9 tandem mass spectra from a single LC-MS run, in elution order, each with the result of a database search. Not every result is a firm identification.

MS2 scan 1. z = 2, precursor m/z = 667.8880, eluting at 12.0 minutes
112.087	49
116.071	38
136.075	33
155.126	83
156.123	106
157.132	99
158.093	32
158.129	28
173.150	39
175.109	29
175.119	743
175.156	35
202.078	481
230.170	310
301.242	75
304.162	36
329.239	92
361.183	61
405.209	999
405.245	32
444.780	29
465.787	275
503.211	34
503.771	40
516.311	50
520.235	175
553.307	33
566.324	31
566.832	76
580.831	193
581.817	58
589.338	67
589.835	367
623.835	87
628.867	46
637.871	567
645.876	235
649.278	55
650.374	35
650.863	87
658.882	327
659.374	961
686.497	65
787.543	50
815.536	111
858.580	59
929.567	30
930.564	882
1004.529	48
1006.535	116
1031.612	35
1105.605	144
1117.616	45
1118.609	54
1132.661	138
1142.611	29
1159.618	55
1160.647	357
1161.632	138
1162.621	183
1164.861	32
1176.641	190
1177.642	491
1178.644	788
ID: [TMT6plex]-VK[TMT6plex]EDTER
Estimated confidence: 0.80
Close rivals: something else (0.20)
Matched peaks:
112.087: imm. R-NH3
158.093: y(1)-NH3
175.119: y(1)
230.170: tag ion
301.242: a(1)
304.162: y(2)
329.239: b(1)
405.209: y(3)
465.787: b(4)²⁺
503.211: y(4)-NH3
503.771: y(6)²⁺
516.311: b(5)²⁺
520.235: y(4)
580.831: b(6)²⁺
649.278: y(5)
658.882: precursor-H2O²⁺
659.374: precursor-NH3²⁺
686.497: b(2)
787.543: a(3)
815.536: b(3)
930.564: b(4)
1006.535: y(6)
1031.612: b(5)
1132.661: a(6)
1160.647: b(6)

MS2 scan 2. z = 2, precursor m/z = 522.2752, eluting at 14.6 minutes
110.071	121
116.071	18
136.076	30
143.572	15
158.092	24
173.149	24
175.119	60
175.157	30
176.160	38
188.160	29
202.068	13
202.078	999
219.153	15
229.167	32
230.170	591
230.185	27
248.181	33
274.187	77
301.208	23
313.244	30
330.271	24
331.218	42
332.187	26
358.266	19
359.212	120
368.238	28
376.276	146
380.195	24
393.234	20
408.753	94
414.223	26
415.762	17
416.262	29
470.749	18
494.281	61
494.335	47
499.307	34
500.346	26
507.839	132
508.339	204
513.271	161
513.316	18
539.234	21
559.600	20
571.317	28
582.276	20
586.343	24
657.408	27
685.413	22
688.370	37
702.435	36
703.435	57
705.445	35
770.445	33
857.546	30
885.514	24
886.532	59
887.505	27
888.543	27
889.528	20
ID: none found

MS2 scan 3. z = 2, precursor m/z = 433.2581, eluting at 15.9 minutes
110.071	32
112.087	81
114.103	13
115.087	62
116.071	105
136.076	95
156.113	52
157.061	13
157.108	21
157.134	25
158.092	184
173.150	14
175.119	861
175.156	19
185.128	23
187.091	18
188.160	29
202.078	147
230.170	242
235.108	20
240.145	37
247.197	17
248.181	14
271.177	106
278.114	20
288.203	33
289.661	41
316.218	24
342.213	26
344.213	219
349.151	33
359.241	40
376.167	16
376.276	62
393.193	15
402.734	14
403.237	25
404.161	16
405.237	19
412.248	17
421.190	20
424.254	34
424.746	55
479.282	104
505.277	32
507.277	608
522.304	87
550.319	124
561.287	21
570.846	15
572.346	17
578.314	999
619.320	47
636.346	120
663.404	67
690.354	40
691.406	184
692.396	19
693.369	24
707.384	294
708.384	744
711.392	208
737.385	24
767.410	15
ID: no reliable match

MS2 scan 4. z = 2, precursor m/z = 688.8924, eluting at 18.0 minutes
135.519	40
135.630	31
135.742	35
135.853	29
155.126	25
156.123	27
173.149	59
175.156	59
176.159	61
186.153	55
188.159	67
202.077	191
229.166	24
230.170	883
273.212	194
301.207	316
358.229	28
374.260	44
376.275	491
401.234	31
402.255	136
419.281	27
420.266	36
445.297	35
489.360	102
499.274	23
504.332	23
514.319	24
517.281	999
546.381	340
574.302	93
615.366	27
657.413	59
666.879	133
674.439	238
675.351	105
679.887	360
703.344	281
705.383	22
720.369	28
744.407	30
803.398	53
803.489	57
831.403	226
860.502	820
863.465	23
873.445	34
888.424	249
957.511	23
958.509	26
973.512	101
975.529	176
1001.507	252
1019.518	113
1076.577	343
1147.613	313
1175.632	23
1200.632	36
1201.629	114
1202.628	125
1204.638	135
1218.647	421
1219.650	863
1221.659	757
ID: [TMT6plex]-GNLTEEQK[TMT6plex]
Estimated confidence: 0.70
Close rivals: something else (0.30)
Matched peaks:
230.170: tag ion
376.275: y(1)
401.234: b(2)
504.332: y(2)
514.319: b(3)
615.366: b(4)
679.887: precursor-H2O²⁺
744.407: b(5)
863.465: y(5)
873.445: b(6)
973.512: a(7)
1001.507: b(7)

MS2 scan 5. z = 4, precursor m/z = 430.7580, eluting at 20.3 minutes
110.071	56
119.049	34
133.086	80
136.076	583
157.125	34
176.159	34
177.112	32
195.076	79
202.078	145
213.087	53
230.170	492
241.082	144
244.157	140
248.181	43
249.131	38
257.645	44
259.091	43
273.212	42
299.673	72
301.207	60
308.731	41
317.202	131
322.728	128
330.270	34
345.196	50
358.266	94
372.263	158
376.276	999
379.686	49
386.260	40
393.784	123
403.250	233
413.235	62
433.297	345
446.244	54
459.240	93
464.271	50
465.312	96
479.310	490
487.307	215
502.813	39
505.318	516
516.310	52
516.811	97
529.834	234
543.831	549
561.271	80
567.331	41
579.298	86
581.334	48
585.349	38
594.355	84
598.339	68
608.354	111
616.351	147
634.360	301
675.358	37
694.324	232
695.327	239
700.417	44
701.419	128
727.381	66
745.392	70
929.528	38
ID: [TMT6plex]-GK[TMT6plex]VDVEEEK[TMT6plex]
Estimated confidence: 0.90
Monoisotopic mass: 1719.0023 Da; Bond coverage: 6 of 8; Order not shown by the fragments: G1-K2, D4-V5
Matched peaks:
230.170: tag ion
241.082: internal EE-H2O
244.157: y(2)-H2O²⁺
259.091: internal EE
322.728: b(2)²⁺
358.266: y(1)-H2O
372.263: b(3)²⁺
376.276: y(1)
479.310: b(5)²⁺
487.307: y(2)-H2O
505.318: y(2)
543.831: b(6)²⁺
608.354: b(7)²⁺
616.351: y(3)-H2O
634.360: y(3)
745.392: y(4)-H2O

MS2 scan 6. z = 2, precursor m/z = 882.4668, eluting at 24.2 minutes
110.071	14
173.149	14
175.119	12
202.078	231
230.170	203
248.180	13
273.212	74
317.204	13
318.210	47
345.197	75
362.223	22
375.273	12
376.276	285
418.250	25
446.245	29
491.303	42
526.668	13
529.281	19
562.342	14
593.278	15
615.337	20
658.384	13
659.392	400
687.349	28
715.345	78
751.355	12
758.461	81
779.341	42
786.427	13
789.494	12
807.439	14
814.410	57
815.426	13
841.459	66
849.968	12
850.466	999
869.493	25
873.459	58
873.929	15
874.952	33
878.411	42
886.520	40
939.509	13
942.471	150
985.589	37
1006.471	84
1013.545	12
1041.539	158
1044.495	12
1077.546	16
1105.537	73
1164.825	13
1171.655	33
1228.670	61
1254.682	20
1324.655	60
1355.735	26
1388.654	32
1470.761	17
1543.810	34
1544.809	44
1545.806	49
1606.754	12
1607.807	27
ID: [TMT6plex]-DTM[Oxidation]GEVQVPADK[TMT6plex]
Estimated confidence: 0.99
Monoisotopic mass: 1762.9177 Da; Bond coverage: 10 of 11; Order not shown by the fragments: G4-E5
Matched peaks:
230.170: tag ion
317.204: a(1)
345.197: b(1)
376.276: y(1)
418.250: a(2)
446.245: b(2)
491.303: y(2)
529.281: b(3)-CH4SO
562.342: y(3)
593.278: b(3)
659.392: y(4)
715.345: b(5)-CH4SO
751.355: a(5)
758.461: y(5)
779.341: b(5)
814.410: b(6)-CH4SO
850.466: precursor-CH4SO²⁺
869.493: y(6)-NH3
873.459: precursor-H2O²⁺
878.411: b(6)
886.520: y(6)
942.471: b(7)-CH4SO
985.589: y(7)
1006.471: b(7)
1041.539: b(8)-CH4SO
1077.546: a(8)
1105.537: b(8)
1171.655: y(9)
1254.682: y(10)-CH4SO
1324.655: b(11)-CH4SO
1355.735: y(11)-CH4SO
1388.654: b(11)

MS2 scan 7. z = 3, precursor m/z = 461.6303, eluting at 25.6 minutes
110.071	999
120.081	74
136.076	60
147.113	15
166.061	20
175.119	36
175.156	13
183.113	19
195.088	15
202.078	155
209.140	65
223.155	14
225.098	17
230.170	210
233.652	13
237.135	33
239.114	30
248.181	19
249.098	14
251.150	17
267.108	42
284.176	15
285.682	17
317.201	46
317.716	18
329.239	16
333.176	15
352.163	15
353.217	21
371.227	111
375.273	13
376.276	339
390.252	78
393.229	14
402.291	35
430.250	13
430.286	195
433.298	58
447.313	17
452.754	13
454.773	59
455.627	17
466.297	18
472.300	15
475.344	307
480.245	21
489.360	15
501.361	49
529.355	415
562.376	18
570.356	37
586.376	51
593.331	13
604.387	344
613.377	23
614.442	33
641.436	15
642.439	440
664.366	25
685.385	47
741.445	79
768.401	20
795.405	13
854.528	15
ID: [TMT6plex]-VISIHDIK[TMT6plex]
Estimated confidence: 0.90
Monoisotopic mass: 1381.8699 Da; Bond coverage: 6 of 7; Source protein: Cu2+-exporting ATPase (SAMN05421785_11262, A0A1N7QIN1); Order not shown by the fragments: I2-S3
Matched peaks:
110.071: imm. H
223.155: internal IH-CO
230.170: tag ion
251.150: internal IH
329.239: b(1)
371.227: y(4)²⁺
376.276: y(1)
390.252: b(5)²⁺
455.627: precursor-H2O³⁺
489.360: y(2)
501.361: a(3)
529.355: b(3)
586.376: y(3)-H2O
604.387: y(3)
614.442: a(4)
642.439: b(4)
741.445: y(4)
854.528: y(5)

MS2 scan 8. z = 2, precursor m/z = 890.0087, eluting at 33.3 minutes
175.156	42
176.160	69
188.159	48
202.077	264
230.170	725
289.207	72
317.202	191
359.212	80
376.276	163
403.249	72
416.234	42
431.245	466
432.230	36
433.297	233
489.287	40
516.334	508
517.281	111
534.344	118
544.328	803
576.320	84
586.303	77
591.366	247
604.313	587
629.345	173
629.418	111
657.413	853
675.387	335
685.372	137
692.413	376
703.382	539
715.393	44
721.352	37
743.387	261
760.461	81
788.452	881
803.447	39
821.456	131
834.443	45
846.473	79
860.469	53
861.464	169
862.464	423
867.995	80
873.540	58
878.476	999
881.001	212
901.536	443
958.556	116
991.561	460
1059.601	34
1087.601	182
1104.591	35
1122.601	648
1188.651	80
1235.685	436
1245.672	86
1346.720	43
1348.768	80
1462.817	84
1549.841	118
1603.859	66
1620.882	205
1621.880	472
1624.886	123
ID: [TMT6plex]-SNIIMIGETGTGK[TMT6plex]
Estimated confidence: 0.99
Monoisotopic mass: 1778.0014 Da; Bond coverage: 12 of 12; Order not shown by the fragments: none
Matched peaks:
230.170: tag ion
289.207: a(1)
317.202: b(1)
376.276: y(1)
403.249: a(2)
431.245: b(2)
433.297: y(2)
516.334: a(3)
534.344: y(3)
544.328: b(3)
591.366: y(4)
629.418: a(4)
657.413: b(4)
675.387: y(5)-NH3
692.413: y(5)
760.461: a(5)
788.452: b(5)
803.447: y(6)-H2O
821.456: y(6)
860.469: y(7)-H2O
873.540: a(6)
878.476: y(7)
881.001: precursor-H2O²⁺
901.536: b(6)
958.556: b(7)
991.561: y(8)
1059.601: a(8)
1087.601: b(8)
1104.591: y(9)-H2O
1122.601: y(9)
1188.651: b(9)
1235.685: y(10)
1245.672: b(10)
1346.720: b(11)
1348.768: y(11)
1462.817: y(12)

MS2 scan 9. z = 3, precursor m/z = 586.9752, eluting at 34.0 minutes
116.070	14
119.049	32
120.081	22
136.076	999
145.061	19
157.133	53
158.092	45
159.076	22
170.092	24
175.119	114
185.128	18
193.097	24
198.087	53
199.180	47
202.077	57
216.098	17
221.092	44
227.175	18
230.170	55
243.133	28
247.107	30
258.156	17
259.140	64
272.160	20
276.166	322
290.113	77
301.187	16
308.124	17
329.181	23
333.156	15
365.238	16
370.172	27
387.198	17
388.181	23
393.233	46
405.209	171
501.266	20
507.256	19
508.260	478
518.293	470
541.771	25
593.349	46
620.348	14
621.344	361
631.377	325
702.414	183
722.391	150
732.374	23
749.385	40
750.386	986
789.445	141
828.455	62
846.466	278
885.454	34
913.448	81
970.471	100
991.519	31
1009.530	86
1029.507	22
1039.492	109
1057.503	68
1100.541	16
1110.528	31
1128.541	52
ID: no confident match

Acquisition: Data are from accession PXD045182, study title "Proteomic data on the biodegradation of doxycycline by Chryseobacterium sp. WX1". The sample was sourced from Chryseobacterium sp. P567. The sample: strain: WX1; material: cells; time: 24 h; medium: doxycycline degradation medium. Digestion was done with trypsin. Which instrument and fragmentation? Orbitrap Exploris 480 and HCD.